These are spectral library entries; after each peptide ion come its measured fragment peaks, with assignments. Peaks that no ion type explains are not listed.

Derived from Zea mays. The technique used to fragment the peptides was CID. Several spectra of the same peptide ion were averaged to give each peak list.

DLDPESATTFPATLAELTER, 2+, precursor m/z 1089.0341
	518.287 13.6 y4
	570.233 19.1 b5
	647.328 12.7 y5
	657.263 24.3 b6
	718.360 22.6 y6
	728.300 56.1 b7
	811.337 12.0 b8-H2O
	829.344 43.2 b8
	908.444 48.9 y17-H2O^2
	912.383 26.5 b9-H2O
	917.453 64.3 y17^2
	930.392 27.2 b9
	974.965 18.2 y18^2
	1059.450 36.6 b10-H2O
	1077.459 42.6 b10
	1080.013 23.7 p-H2O^2
	1080.505 36.4 p-NH3^2
	1100.581 100.0 y10
	1247.647 28.7 y11
	1348.699 14.5 y12
	1449.737 13.4 y13
Estimated confidence: secure, 99%

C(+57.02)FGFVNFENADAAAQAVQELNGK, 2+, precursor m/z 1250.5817
	304.159 23.4 internal GFV
	365.123 50.2 b3
	431.246 27.7 y4
	484.203 31.6 a4
	512.202 28.5 b4
	560.300 56.1 y5
	611.252 53.7 b5
	670.351 40.0 y6-H2O
	688.353 100.0 y6
	725.307 18.8 b6
	741.375 17.8 y15-H2O^2
	787.421 26.8 y7
	855.348 34.9 b7-NH3
	858.462 48.4 y8
	872.379 17.4 b7
	986.531 40.3 y9
	1057.562 43.2 y10
	1068.507 23.4 y20^2
	1097.034 36.1 y21^2
	1128.618 27.5 y11
	1129.607 24.1 y11 isotope
	1168.490 28.0 b10-H2O
	1170.556 18.6 y22^2
	1242.069 47.0 p-NH3^2
	1242.555 70.4 p-NH3^2 isotope
Estimated confidence: secure, 99%

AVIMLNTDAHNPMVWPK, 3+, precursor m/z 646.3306
	244.161 27.0 y2
	284.189 28.0 b3
	415.230 21.5 b4
	430.238 33.1 y3
	648.300 29.7 y11^2
	648.800 31.5 y11^2 isotope
	696.806 17.7 y12-NH3^2
	705.325 47.7 y12^2
	757.395 39.3 y6
	761.865 93.9 y13^2
	818.384 9.5 y14-H2O^2
	818.873 18.8 y14-NH3^2
	827.385 98.9 y14^2
	871.444 24.0 y7
	872.436 25.8 y7 isotope
	874.925 11.6 y15-H2O^2
	883.925 100.0 y15^2
	1008.498 15.6 y8
	1079.537 15.2 y9
	1194.555 10.3 y10
Estimated confidence: secure, 99%